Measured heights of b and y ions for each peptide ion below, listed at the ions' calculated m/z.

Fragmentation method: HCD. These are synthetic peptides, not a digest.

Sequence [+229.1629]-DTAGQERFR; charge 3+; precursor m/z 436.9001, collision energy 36
175.119 41 y1
239.648 17 y3++
304.169 5 y4++
322.187 25 y2
345.197 35 b1
368.198 2 y5++
396.709 6 y6++
432.228 12 y7++
446.245 100 b2
478.288 5 y3
482.752 78 y8++
494.256 14 b7++
517.282 41 b3
574.303 52 b4
607.331 3 y4
702.362 16 b5
735.390 2 y5
792.411 6 y6
831.405 7 b6
863.448 4 y7
964.496 2 y8

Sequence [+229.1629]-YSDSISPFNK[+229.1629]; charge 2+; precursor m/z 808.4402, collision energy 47
376.276 25 y1
393.234 30 b1
480.266 14 b2
490.319 19 y2
595.292 100 b3
637.387 4 y3
682.325 40 b4
734.440 17 y4
795.409 7 b5
821.472 5 y5
882.441 5 b6

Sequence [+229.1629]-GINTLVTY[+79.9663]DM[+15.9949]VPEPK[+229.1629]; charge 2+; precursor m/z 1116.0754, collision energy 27
376.276 11 y1
400.276 9 b2
473.328 95 y2
514.319 9 b3
615.366 10 b4
699.424 100 y4
728.450 26 b5
798.492 5 y5
827.519 34 b6
928.567 8 b7
945.528 21 y6
1060.555 4 y7
1171.596 5 b8
1286.623 21 b9
1303.584 5 y8
1404.632 12 y9
1433.658 5 b10
1503.700 9 y10
1532.727 32 b11
1758.822 17 b13

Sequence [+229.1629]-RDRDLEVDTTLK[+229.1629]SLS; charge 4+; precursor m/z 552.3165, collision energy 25
106.050 5 y1
219.134 9 y2
306.166 5 y3
386.717 4 b4++
410.221 10 b8+++
443.904 6 b9+++
477.586 17 b10+++
515.281 12 b11+++
614.828 8 b8++
634.367 97 b12+++
663.377 100 b13+++
665.352 5 b9++
701.072 24 b14+++
715.875 17 b10++
776.508 5 y5